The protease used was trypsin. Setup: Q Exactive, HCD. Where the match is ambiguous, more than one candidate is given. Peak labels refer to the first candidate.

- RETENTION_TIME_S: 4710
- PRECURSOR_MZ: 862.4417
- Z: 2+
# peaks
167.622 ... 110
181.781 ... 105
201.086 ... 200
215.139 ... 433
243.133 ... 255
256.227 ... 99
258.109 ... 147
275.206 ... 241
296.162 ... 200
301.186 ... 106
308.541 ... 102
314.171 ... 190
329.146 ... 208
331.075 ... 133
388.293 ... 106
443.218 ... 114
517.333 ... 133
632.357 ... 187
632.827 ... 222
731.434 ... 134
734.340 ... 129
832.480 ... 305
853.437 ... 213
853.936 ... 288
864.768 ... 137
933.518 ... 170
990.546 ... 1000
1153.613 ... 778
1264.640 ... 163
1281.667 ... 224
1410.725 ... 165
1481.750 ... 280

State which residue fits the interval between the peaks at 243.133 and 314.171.
Between the peaks lies a gap of 71.038, matching alanine (A), for which the residue mass is 71.037.

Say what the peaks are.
[(275.206, "y2 +KK"), (388.293, "y3 +I"), (517.333, "y4 +E"), (632.357, "y5 +D"), (731.434, "y6 +V"), (832.480, "y7 +T"), (933.518, "y8 +T"), (990.546, "y9 +G"), (1153.613, "y10 +Y"), (1281.667, "y11 +Q"), (1410.725, "y12 +E"), (1481.750, "y13 +A"), (243.133, "b2 +EL"), (314.171, "b3 +A"), (443.218, "b4 +E"), (734.340, "b6 +QY"), (1264.640, "y11-NH3"), (632.827, "y11-NH3++"), (296.162, "b3-H2O"), (215.139, "a2"), (853.437, "prec-H2O++"), (853.936, "prec-NH3++"), (201.086, "int AE"), (258.109, "int EQ"), (329.146, "int AEQ")]

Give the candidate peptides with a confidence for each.
- ELAEQYGTTVDEIKK - 99%

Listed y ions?
y2, y3, y4, y5, y6, y7, y8, y9, y10, y11, y12 and y13.